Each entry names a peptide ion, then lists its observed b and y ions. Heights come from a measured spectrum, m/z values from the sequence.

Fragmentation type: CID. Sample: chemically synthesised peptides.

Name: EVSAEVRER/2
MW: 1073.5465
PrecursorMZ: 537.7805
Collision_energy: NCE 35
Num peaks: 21
175.119 19 y1
229.118 4 b2
280.169 30 y4^2
304.162 10 y2
316.150 2 b3
344.690 2 y5^2
380.209 8 y6^2
386.203 1 b7^2
387.187 23 b4
423.725 30 y7^2
460.263 10 y3
473.259 100 y8^2
516.230 6 b5
559.331 22 y4
615.298 1 b6
688.374 4 y5
759.411 3 y6
771.400 9 b7
846.443 10 y7
900.442 32 b8
945.511 1 y8

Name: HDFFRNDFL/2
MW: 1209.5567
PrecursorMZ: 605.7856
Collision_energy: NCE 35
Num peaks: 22
253.093 33 b2
274.119 1 b4^2
279.170 4 y2
352.169 1 b5^2
394.197 1 y3
400.162 6 b3
406.208 1 y6^2
409.191 3 b6^2
466.704 100 b7^2
479.743 1 y7^2
508.240 1 y4
537.256 1 y8^2
540.238 72 b8^2
547.230 4 b4
664.341 8 y5
703.331 3 b5
811.410 18 y6
817.374 1 b6
932.401 8 b7
958.478 54 y7
1073.505 37 y8
1079.469 2 b8

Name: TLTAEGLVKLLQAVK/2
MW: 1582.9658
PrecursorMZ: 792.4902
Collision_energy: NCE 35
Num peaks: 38
246.181 5 y2
316.187 8 b3
317.218 11 y3
387.224 4 b4
400.274 3 y7^2
445.277 16 y4
449.808 2 y8^2
457.271 2 b9^2
506.350 5 y9^2
513.813 7 b10^2
516.266 12 b5
534.861 11 y10^2
558.361 30 y5
570.355 8 b11^2
573.288 6 b6
599.382 15 y11^2
634.900 39 y12^2
669.903 32 b13^2
671.445 60 y6
685.424 100 y13^2
686.372 68 b7
719.437 11 b14^2
741.966 17 y14^2
785.440 6 b8
799.540 49 y7
898.608 60 y8
913.535 7 b9
1011.693 27 y9
1026.619 28 b10
1068.714 97 y10
1139.703 26 b11
1197.757 33 y11
1267.762 15 b12
1268.794 25 y12
1338.799 13 b13
1369.841 19 y13
1437.868 24 b14
1482.925 1 y14

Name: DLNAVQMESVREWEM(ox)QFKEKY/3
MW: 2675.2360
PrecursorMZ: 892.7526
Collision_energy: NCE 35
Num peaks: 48
284.160 1 y4^2
310.176 3 y2
343.161 7 b3
414.198 15 b4
439.219 2 y3
495.242 2 y7^2
513.267 6 b5
559.763 1 y8^2
567.314 2 y4
622.309 1 b11^2
641.325 2 b6
652.803 3 y9^2
686.830 1 b12^2
714.382 3 y5
717.324 1 y10^2
772.366 3 b7
779.870 2 b13^2
795.375 17 y11^2
842.441 2 y6
844.909 5 y12^2
901.408 1 b8
917.909 1 b15^2
952.946 21 y14^2
981.938 2 b16^2
988.440 1 b9
989.476 4 y7
1018.466 46 y15^2
1055.472 5 b17^2
1082.495 100 y16^2
1087.509 3 b10
1118.519 3 y8
1119.520 2 b18^2
1132.030 78 y17^2
1167.548 43 y18^2
1184.041 15 b19^2
1224.570 53 y19^2
1243.610 1 b11
1248.088 13 b20^2
1304.598 1 y9
1372.653 2 b12
1433.641 1 y10
1558.732 1 b13
1687.774 1 b14
1688.810 1 y12
1775.842 1 y13
1834.810 1 b15
1904.885 1 y14
1962.868 1 b16

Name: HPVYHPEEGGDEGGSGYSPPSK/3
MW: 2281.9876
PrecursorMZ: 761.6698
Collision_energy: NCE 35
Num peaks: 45
234.145 4 y2
235.119 11 b2
249.129 1 b4^2
258.145 1 y5^2
331.198 9 y3
334.187 2 b3
366.185 1 b6^2
411.703 3 y8^2
428.250 100 y4
430.706 15 b7^2
495.227 18 b8^2
497.251 16 b4
515.282 47 y5
523.738 10 b9^2
552.249 9 b10^2
609.762 54 b11^2
634.310 66 b5
678.346 14 y6
702.794 26 b13^2
712.302 8 y15^2
731.362 30 b6
735.367 45 y7
776.824 1 y16^2
803.332 20 b16^2
822.399 24 y8
860.405 7 b7
879.421 37 y9
893.879 3 y18^2
936.442 78 y10
976.906 3 b19^2
989.448 3 b8
1025.432 49 b20^2
1046.469 2 b9
1065.485 45 y11
1103.490 1 b10
1180.512 9 y12
1218.517 4 b11
1237.533 9 y13
1294.555 21 y14
1347.560 2 b12
1423.597 14 y15
1461.603 1 b14
1548.635 1 b15
1552.640 1 y16
1649.693 4 y17

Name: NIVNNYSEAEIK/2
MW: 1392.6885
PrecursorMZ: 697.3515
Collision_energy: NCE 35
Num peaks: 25
228.134 15 b2
260.197 6 y2
327.203 19 b3
389.239 4 y3
420.211 1 y7^2
441.246 4 b4
460.277 7 y4
477.232 1 y8^2
534.254 1 y9^2
555.289 5 b5
583.788 23 y10^2
589.319 6 y5
640.330 3 y11^2
676.351 28 y6
718.352 7 b6
805.384 1 b7
839.415 16 y7
934.427 3 b8
953.457 18 y8
1005.464 3 b9
1067.500 75 y9
1134.506 7 b10
1166.569 100 y10
1247.590 6 b11
1279.653 1 y11

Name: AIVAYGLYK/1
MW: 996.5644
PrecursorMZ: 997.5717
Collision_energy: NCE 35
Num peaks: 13
284.197 1 b3
310.176 10 y2
355.234 6 b4
423.260 27 y3
480.282 54 y4
518.297 15 b5
575.319 67 b6
643.345 100 y5
688.403 63 b7
714.382 69 y6
813.451 43 y7
851.466 25 b8
926.535 3 y8

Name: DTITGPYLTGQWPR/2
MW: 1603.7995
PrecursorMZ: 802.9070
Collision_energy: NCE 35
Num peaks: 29
272.172 18 y2
330.166 3 b3
429.235 1 y7^2
431.214 19 b4
458.251 29 y3
488.235 7 b5
510.767 1 y8^2
559.293 15 y9^2
585.288 1 b6
586.310 9 y4
587.804 18 y10^2
638.328 100 y11^2
643.331 60 y5
694.870 25 y12^2
744.379 79 y6
745.394 27 y13^2
748.351 9 b7
857.463 29 y7
861.435 20 b8
962.483 18 b9
1019.504 3 b10
1020.526 6 y8
1117.579 85 y9
1147.563 18 b11
1174.600 84 y10
1275.648 31 y11
1333.642 21 b12
1388.732 1 y12
1430.695 1 b13